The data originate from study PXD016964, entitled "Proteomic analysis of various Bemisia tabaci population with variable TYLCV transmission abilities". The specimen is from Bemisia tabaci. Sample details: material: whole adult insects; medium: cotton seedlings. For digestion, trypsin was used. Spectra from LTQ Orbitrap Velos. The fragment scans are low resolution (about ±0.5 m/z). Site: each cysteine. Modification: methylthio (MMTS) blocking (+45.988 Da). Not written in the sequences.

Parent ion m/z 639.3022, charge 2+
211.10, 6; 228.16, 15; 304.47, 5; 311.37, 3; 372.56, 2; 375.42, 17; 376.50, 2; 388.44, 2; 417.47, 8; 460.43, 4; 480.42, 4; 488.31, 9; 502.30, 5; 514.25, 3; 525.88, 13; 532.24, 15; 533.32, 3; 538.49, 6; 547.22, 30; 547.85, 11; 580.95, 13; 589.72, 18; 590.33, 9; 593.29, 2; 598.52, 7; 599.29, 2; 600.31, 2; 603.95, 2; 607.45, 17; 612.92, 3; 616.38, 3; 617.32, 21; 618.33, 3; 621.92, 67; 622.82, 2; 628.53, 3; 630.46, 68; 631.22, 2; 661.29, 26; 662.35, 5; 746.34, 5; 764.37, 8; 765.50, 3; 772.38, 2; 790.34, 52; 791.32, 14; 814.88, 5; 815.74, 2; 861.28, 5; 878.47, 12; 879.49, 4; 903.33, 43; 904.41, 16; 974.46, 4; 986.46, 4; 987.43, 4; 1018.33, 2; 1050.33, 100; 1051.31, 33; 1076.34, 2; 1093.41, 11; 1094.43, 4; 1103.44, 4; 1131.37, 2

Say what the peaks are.
211.10 (b2-NH3+), 228.16 (b2+), 488.31 (b4+), 514.25 (y4-H2O+), 525.88 (y8++), 532.24 (y4+), 533.32 (y4+ M+1), 580.95 (y9-H2O++), 589.72 (y9++), 600.31 (b5-NH3+), 617.32 (b5+), 618.33 (b5+ M+1), 630.46 (precursor-H2O++), 661.29 (y5+), 662.35 (y5+ M+1), 746.34 (b6+), 772.38 (y6-H2O+), 790.34 (y6+), 791.32 (y6+ M+1), 861.28 (b7+), 903.33 (y7+), 904.41 (y7+ M+1), 974.46 (b8+), 1050.33 (y8+), 1051.31 (y8+ M+1), 1103.44 (b9+)

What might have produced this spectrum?
VQM[Oxidation]IEEDLER
Confidence in the match: 90%
Runners-up: n/a

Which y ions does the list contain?
y4, y5, y6, y7, y8 and y9.

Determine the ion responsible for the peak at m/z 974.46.
m/z 974.46: b8+, the first 8 residues (VQMIEEDL), charge 1+.